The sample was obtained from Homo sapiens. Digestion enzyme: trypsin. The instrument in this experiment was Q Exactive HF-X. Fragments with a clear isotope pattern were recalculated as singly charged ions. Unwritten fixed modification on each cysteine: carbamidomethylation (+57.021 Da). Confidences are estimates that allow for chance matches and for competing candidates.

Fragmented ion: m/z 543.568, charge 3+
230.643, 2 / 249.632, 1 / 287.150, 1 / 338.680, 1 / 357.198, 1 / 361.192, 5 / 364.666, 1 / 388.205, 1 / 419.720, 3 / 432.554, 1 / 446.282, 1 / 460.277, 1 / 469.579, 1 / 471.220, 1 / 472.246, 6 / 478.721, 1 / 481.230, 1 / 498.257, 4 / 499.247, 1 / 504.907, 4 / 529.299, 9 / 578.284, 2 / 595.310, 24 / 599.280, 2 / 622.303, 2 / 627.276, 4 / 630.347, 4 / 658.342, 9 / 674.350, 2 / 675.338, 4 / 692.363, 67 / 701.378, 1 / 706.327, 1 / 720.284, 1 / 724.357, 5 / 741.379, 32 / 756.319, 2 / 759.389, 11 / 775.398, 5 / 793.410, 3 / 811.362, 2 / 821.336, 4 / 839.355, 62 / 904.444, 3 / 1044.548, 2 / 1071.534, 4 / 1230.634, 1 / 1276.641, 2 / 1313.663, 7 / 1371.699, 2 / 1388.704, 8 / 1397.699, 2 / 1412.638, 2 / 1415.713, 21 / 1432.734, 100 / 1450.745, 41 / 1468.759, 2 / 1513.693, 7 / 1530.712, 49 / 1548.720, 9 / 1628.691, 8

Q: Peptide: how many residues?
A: 11 residues in total.

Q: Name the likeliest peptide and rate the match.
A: FRRS(ph)ET(ph)PPHWR [99%]

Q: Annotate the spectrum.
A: 498.26 -> y3, 249.63 -> y3++, 595.31 -> y4, 692.36 -> y5, 460.28 -> b3, 230.64 -> b3++, 627.28 -> b4, 756.32 -> b5, 481.23 -> y3-NH3, 578.28 -> y4-NH3, 675.34 -> y5-NH3, 775.40 -> y6-H3PO4, 388.21 -> y6-H3PO4++, 904.44 -> y7-H3PO4, 287.15 -> b2-NH3, 529.30 -> b4-H3PO4, 658.34 -> b5-H3PO4, 839.36 -> b6-H3PO4, 599.28 -> a4, 1628.69 -> precursor

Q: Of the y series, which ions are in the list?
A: y3, y4 and y5.

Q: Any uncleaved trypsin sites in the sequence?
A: Uncut after R2 and R3; total 2.

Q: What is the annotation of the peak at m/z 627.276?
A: m/z 627.276, ion b4, the first 4 residues (FRRS), charge 1+.

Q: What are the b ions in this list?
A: b3, b4 and b5.